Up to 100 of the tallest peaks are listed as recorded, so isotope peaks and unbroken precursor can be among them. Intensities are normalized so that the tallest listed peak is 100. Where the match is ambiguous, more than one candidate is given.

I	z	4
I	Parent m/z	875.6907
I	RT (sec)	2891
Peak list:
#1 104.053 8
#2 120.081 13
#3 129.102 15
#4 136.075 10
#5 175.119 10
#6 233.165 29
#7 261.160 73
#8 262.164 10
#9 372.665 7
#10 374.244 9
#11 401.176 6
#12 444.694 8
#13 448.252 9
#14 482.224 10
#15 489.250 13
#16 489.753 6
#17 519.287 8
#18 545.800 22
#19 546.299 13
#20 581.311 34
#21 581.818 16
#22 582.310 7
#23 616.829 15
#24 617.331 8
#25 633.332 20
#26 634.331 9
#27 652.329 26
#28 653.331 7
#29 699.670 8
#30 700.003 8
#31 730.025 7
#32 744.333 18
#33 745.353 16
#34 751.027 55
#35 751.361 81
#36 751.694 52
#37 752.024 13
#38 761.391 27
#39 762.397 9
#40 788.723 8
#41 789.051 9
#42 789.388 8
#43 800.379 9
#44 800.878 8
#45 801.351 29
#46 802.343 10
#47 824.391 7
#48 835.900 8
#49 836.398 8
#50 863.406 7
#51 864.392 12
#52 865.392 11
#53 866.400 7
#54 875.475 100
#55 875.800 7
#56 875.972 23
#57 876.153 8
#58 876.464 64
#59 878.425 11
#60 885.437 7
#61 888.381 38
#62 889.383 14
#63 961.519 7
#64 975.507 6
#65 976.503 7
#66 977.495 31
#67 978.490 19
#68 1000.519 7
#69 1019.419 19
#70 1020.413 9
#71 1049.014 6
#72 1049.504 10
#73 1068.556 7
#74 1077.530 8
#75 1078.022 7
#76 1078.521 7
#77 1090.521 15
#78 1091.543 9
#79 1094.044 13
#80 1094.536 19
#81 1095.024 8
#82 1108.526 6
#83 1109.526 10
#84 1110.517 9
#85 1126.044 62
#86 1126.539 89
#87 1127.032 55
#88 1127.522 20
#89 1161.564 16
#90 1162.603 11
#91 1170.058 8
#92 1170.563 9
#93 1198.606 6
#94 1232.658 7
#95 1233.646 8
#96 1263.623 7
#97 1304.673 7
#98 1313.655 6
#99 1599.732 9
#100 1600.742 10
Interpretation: GKLLDAYSLLSPYSQRLDDMEETLQNAATTR, probability 90%
Mods: none
Elemental formula: C150H243N41O53S
Monoisotopic mass: 3498.7301 Da
Bonds covered: 11 of 30
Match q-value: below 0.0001
Protein: Exodeoxyribonuclease 7 large subunit (xseA, B2UMI1)
Residues: 311-341
Organism: Akkermansia muciniphila
Precursor neutral mass: 3498.734 Da
Peak identities:
- imm M, 104.053
- imm Y, 136.075
- y1, 175.119
- y4, 448.252
- y5, 519.287
- y6, 633.332
- y6 iso1, 634.331
- y7, 761.391
- y7 iso1, 762.397
- b9, 961.519
- y9, 975.507
- y9 iso1, 976.503
- b19++, 1068.556
- y20++, 1170.058
- y20++ iso1, 1170.563
- b21++, 1198.606
- b23++, 1313.655
Probable second peptide in the scan: LFIPGPTEVAPEVLAAMSGPM[Oxidation]MGHR (3+), giving b2 261.160, b3 374.244, y6 744.333, y7 801.351, y8 888.381, y9 1019.419

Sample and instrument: Species: Akkermansia muciniphila ATCC BAA-835. Conditions of this sample: strain: MucT (ATCC BAA-835); material: cells; medium: basal medium; treatment: vehicle control; time: 21 h. The proteins were cleaved with trypsin. Tandem mass spectra were obtained on Orbitrap Exploris 480 by means of HCD fragmentation.